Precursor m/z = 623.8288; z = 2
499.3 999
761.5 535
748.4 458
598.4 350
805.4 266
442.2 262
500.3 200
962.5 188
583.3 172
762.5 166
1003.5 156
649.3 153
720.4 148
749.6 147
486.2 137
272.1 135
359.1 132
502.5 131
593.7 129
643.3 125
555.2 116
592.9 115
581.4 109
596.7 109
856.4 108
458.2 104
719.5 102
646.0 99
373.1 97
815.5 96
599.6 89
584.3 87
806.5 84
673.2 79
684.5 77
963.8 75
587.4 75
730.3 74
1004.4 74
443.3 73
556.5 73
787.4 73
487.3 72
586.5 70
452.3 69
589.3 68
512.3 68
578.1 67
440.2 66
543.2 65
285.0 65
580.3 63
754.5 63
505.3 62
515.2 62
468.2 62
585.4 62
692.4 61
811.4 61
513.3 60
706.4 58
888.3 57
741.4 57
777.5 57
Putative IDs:
1. GGEEIYVGPLGR (prob. 0.90)
PTMs: none; Elemental formula: C55H87N15O18; Intensity explained: 57%; Bonds covered: 6 of 11
Peak annotations:
ion	m/z
b4	373.1
y4	442.2
y4 iso1	443.3
a5	458.2
b5-H2O	468.2
b5	486.2
y5	499.3
y5 iso1	500.3
y9^2+	502.5
y6-NH3	581.4
y6	598.4
y6 iso1	599.6
b6	649.3
a7	720.4
b7-H2O	730.3
b7	748.4
y7	761.5
y7 iso1	762.5
b8-H2O	787.4
b8	805.4
b8 iso1	806.5
y9	1003.5
y9 iso1	1004.4

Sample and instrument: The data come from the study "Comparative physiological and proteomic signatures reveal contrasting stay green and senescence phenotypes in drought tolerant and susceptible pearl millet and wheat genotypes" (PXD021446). The study's record names Triticum aestivum and [Pennisetum] glaucum subsp. monodii. Digestion: trypsin. Mass spectrometer LTQ Orbitrap Elite, fragmentation CID. Low-resolution MS/MS; allow 0.5 m/z on fragment masses.